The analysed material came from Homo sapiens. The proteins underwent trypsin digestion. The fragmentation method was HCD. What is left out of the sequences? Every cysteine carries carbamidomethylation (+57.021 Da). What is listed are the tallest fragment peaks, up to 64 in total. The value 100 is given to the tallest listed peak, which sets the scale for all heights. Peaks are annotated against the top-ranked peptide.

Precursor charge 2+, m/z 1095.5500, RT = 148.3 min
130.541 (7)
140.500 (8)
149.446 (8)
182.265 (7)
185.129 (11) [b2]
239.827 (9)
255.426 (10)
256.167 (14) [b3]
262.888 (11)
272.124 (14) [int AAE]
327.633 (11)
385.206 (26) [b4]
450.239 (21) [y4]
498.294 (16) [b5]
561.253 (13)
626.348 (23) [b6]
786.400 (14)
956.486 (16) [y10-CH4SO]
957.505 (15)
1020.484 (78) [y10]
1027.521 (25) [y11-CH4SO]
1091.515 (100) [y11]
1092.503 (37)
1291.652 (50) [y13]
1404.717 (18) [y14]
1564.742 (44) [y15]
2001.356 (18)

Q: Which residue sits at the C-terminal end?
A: That is lysine (K).

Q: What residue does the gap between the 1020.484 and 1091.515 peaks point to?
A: The gap is 71.031, which matches alanine (A), residue mass 71.037.

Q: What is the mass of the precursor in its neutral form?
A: 2189.085 Da, calculated as (m/z − 1.00728) × 2.

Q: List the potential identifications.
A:
* IAAELQCLTVAGGQDNVM(ox)GVK 0.99

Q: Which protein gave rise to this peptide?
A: Cell division cycle 7-related protein kinase (CDC7, O00311), residues 101 to 121.

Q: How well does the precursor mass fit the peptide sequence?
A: Calculated m/z: 1095.5483; error: +1.6 ppm.